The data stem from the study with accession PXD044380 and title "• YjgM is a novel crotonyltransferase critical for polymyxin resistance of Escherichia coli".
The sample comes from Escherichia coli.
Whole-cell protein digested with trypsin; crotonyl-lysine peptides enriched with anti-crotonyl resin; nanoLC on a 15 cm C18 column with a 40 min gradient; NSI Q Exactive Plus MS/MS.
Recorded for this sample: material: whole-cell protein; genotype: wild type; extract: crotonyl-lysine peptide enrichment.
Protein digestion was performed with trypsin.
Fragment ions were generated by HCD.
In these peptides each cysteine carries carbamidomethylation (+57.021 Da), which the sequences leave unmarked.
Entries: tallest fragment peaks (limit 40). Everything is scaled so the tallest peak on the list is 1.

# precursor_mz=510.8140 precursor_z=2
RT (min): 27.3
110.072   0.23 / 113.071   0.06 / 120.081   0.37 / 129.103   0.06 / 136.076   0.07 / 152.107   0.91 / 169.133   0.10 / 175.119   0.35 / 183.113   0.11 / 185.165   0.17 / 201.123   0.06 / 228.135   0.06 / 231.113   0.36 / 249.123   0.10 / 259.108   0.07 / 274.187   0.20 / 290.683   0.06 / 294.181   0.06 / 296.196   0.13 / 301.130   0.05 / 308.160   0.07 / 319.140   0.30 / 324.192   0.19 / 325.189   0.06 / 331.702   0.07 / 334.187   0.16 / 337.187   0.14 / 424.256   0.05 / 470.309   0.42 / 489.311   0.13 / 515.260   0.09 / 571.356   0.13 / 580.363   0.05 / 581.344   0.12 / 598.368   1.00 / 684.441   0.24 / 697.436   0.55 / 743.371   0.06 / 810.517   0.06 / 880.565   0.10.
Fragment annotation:
598.368,y4
697.436,y5
470.309,y3
175.119,y1
274.187,y2
324.192,b3
296.196,a3
581.344,y4-NH3
183.113,a2
325.189,internal QK[+68.0262]
228.135,internal VQ
810.517,y6
424.256,internal VQK[+68.0262]
Top candidate: [-17.0265]-QVIVQK[+68.0262]VR
Probability correct: 99%
PTMs: cyclisation to pyroglutamate on the N-terminus and crotonylation on K6
Precursor mass error: +0.7 ppm
Measured neutral mass: 1019.613 Da
Residues the ladder does not order: Q1-V2